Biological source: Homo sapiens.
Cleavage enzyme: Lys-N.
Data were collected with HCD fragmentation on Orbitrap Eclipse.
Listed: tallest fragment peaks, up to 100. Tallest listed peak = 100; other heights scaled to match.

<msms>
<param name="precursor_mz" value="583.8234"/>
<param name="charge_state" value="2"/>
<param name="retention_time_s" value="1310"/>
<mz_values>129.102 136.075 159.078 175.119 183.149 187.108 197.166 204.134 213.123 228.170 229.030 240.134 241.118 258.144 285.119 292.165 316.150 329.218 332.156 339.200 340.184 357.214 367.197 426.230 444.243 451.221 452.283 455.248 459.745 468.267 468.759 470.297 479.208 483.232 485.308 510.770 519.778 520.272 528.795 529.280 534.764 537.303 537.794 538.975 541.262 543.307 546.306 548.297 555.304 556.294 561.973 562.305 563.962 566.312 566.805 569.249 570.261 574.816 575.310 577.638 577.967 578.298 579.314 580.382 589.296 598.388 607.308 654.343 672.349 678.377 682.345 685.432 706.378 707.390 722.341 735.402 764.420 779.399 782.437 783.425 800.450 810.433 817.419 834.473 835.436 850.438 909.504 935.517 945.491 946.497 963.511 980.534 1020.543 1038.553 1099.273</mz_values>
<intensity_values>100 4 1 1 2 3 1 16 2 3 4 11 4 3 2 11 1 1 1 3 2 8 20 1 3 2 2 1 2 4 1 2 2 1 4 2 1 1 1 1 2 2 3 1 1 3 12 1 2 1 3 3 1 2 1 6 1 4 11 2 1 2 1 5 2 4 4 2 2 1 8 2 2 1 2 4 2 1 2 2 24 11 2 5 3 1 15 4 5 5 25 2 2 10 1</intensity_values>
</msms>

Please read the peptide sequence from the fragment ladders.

Given a precursor m/z of 583.8234 and a charge of 2+, the neutral mass equals 1165.632 Da.

Starting from water plus a proton (19.018), the y series reads from the C-terminus:
y2 204.134: +185.116 = a gap that may be G + K (this step gives no order)
y3 367.197: +163.063 = Y
y5 569.249: +202.052 = a gap that may be D + S (this step gives no order)
y6 682.345: +113.096 = L/I
y7 810.433: +128.088 = K
y8 909.504: +99.071 = V
y9 1038.553: +129.049 = E
MH+ - last y ion: 128.09 = K

From the N-terminus, the b series, with one proton (1.007) as its origin:
b2 258.144: +257.137 = a gap that may be E + K, or R + T (this step gives no order)
b3 357.214: +99.070 = V
b4 485.308: +128.094 = K
b5 598.388: +113.080 = L/I
b6 685.432: +87.044 = S
b7 800.450: +115.018 = D
b8 963.511: +163.061 = Y
MH+ - H2O - last b ion: 185.12 = a gap that may be G + K (this step gives no order)

These singly charged ions give only part of the sequence: KEVKLSDY(185.116 Da). I and L are not distinguished.

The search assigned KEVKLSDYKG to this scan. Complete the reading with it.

- KG: calculated 185.116, observed 185.116
Its calculated mass is 1165.634 Da, and the precursor gives 1165.632.

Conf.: confident
Peak labels:
  136.075 Y immonium
  187.108 y2-NH3
  204.134 y2
  228.170 VK internal
  240.134 b2-H2O
  241.118 b2-NH3
  258.144 b2
  292.165 YK internal
  316.150 LSD internal
  329.218 a3
  339.200 b3-H2O
  340.184 b3-NH3
  357.214 b3
  367.197 y3
  444.243 KLSD internal
  455.248 y8^2+
  470.297 EVKL internal
  485.308 b4
  510.770 y9-H2O^2+
  519.778 y9^2+
  537.303 b9-H2O^2+
  537.794 b9-NH3^2+
  546.306 b9^2+
  569.249 y5
  574.816 precursor-H2O^2+
  575.310 precursor-NH3^2+
  580.382 b5-H2O
  598.388 b5
  682.345 y6
  685.432 b6
  782.437 b7-H2O
  783.425 b7-NH3
  800.450 b7
  810.433 y7
  909.504 y8
  935.517 a8
  945.491 b8-H2O
  946.497 b8-NH3
  963.511 b8
  1020.543 y9-H2O
  1038.553 y9